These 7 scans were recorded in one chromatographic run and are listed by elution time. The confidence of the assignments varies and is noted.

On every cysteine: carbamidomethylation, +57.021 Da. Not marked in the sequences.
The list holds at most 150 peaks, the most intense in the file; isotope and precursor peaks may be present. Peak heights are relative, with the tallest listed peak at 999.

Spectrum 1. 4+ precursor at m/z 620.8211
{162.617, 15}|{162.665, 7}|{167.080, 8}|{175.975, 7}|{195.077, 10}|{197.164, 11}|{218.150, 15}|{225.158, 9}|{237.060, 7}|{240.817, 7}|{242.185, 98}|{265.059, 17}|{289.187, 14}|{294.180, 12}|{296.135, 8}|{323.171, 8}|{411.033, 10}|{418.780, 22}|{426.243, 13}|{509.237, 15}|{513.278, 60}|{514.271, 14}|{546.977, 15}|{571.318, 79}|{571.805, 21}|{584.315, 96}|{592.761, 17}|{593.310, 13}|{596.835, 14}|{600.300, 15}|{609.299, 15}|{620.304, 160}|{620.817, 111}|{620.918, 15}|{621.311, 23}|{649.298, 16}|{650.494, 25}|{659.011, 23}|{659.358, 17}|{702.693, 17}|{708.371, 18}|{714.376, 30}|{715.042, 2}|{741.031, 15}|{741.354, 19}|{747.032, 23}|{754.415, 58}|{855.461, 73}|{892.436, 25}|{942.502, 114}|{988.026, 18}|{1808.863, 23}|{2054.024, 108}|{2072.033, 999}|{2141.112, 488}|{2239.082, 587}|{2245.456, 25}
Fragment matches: 2239.082: y21, 2141.112: y21-H3PO4, 942.502: y10, 620.817: precursor^4, 242.185: b2, 584.315: y6, 855.461: y9, 513.278: y5, 754.415: y8, 892.436: b16^2, 747.032: y21^3, 659.011: y19^3, 988.026: y19^2, 265.059: internal PS[Phospho], 218.150: y2, 289.187: y3, 596.835: y12^2, 426.243: y4, 225.158: b2-NH3, 296.135: internal ASH
ID: LKPS[Phospho]PTKQQAEHLSTGLASHAAK
Probability: 95%
Also possible: none close
Calculated monoisotopic mass: 2479.2584 Da
Explained intensity: 50%
Protein match: FERM, ARHGEF and pleckstrin domain-containing protein 1 (LOC113100298, A0A6P6PJG5)
Protein positions: 517-539

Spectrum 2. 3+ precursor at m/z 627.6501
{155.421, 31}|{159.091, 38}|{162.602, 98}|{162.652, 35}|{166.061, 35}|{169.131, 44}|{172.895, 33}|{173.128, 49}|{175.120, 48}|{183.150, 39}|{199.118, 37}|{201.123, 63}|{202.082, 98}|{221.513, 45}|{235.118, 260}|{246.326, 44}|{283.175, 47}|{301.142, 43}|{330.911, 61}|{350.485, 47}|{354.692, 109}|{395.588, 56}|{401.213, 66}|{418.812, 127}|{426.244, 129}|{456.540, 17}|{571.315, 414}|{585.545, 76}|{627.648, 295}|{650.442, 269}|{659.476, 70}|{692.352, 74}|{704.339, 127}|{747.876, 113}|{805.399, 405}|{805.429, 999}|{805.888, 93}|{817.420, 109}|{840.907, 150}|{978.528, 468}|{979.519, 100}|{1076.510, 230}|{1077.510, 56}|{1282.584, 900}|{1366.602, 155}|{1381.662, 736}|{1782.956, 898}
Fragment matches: 805.429: y7, 1381.662: b12, 978.528: b9-H3PO4, 571.315: y5, 627.648: precursor^3, 1076.510: b9, 426.244: b4-H3PO4, 354.692: y6^2, 401.213: y3, 1077.510: b9+i, 175.120: y1
ID: RTS[Phospho]VPLLNDPHAVPER
Probability: 65%
Also possible: RT[Phospho]SVPLLNDPHAVPER, probability 20%
Protein match: Diacylglycerol kinase (LOC113096631, A0A6P6PA25)
Protein positions: 667-682

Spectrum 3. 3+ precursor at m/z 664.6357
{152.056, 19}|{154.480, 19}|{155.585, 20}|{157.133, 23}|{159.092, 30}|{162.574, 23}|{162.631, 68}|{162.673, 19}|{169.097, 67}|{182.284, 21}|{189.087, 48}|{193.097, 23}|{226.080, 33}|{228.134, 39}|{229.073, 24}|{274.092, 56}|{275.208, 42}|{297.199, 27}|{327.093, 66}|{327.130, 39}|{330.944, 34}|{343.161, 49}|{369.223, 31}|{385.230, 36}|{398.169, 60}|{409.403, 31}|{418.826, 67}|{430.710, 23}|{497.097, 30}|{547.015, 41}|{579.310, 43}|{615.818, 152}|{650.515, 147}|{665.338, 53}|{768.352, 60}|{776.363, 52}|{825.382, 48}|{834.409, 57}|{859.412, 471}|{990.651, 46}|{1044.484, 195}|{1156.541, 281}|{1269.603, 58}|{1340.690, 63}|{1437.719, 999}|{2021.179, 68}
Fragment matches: 1437.719: y13-H3PO4, 859.412: y7, 1156.541: y10-H3PO4, 169.097: internal PA, 398.169: internal DNPA, 768.352: y13^2, 343.161: b4, 825.382: y14^2, 275.208: y2, 228.134: b3, 327.130: internal DNP
ID: GGIDNPAILS[Phospho]DPEQDDKK
Probability: 90%
Also possible: none close
Calculated monoisotopic mass: 1990.8885 Da
Explained intensity: 55%
Protein match: LOW QUALITY PROTEIN: rho GTPase-activating protein 5 (LOC113060616, A0A6P6LPR3)
Protein positions: 1208-1225

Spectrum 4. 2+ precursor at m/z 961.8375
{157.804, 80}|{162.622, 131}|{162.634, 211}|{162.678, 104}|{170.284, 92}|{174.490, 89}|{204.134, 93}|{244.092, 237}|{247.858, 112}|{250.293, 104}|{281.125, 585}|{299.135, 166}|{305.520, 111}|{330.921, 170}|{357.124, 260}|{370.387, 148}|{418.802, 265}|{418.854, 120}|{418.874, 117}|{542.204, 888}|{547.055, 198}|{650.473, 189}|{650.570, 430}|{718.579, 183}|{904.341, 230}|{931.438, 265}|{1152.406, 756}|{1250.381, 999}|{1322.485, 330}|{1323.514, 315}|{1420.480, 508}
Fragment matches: 1250.381: y10, 542.204: b6-H2O, 1152.406: y10-H3PO4, 1420.480: y12, 1322.485: y12-H3PO4, 357.124: b4-H2O, 244.092: b3
ID: EGGMQGISMKDS[Phospho]DEEDD
Probability: 45%
Also possible: EGGMQGIS[Phospho]MKDSDEEDD, probability 15%; anything else, probability 40%

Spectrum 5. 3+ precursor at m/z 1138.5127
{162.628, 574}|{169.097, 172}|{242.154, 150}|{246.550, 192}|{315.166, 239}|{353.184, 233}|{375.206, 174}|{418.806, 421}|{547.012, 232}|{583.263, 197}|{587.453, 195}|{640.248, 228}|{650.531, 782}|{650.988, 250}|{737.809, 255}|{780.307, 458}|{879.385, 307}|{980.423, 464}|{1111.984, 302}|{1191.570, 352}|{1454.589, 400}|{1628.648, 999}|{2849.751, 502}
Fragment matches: 1628.648: y15, 980.423: y8, 780.307: y6, 1454.589: y13, 1191.570: b11, 879.385: y7, 1111.984: y21^2, 315.166: b3, 353.184: internal PSPA, 583.263: y10^2, 169.097: internal PA
ID: NSIVTS[Phospho]PKGNLPSPALESSDSSNATVEDEEMK
Probability: 75%
Also possible: NSIVT[Phospho]SPKGNLPSPALESSDSSNATVEDEEMK, probability 15%
Protein match: calcium/calmodulin-dependent protein kinase (LOC113048876, A0A6P6K317)
Protein positions: 378-409

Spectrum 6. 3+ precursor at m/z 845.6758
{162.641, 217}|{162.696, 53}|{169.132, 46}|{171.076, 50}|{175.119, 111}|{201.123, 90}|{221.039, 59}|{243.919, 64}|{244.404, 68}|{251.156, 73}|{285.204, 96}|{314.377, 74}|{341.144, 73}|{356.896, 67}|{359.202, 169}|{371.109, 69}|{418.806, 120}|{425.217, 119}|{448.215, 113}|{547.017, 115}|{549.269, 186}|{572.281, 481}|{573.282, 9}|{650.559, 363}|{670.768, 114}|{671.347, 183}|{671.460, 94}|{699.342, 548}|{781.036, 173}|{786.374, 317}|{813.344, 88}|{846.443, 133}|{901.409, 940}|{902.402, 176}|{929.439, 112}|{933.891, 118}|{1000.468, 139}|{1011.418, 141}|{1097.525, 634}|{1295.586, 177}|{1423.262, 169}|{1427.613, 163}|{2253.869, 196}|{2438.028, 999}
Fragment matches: 901.409: y7, 1097.525: y9, 572.281: y4, 786.374: y6, 549.269: y9^2, 671.347: y5, 1295.586: y11-H3PO4, 1011.418: b8, 1000.468: y8, 425.217: y3, 670.768: b11-H3PO4^2, 175.119: y1, 285.204: b2, 573.282: y4+i
ID: RKS[Phospho]IDDSEMES[Phospho]PVDDVFYSR
Probability: 70%
Also possible: RKSIDDS[Phospho]EMES[Phospho]PVDDVFYSR, probability 30%

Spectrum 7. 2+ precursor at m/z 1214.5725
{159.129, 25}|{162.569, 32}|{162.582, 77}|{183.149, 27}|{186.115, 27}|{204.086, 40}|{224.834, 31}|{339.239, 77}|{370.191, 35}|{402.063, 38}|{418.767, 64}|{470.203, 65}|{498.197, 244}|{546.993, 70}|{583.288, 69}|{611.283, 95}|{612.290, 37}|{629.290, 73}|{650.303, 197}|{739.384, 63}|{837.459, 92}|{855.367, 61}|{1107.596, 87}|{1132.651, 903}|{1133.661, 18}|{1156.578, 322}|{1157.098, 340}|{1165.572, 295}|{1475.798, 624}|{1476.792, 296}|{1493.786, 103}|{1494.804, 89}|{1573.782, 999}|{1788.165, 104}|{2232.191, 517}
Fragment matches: 1573.782: y12, 1132.651: y9, 1475.798: y12-H3PO4, 1476.792: y12-H3PO4+i, 1165.572: precursor-H3PO4^2, 837.459: y6, 339.239: internal PLK, 629.290: b6-H3PO4, 855.367: b7, 1133.661: y9+i
ID: EYGS[Phospho]PLKPYT[Phospho]PVVVTLWYR
Probability: 60%
Also possible: anything else, probability 40%

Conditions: Sample source (organism): Carassius carassius. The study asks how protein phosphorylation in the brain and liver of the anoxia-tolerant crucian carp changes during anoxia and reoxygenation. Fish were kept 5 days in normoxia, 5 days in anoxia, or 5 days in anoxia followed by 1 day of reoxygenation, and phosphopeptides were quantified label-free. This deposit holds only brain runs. Sample conditions: material: brain; extract: phosphopeptides (TiO2 enrichment). The sample was digested using trypsin. Acquisition instrument: Q Exactive.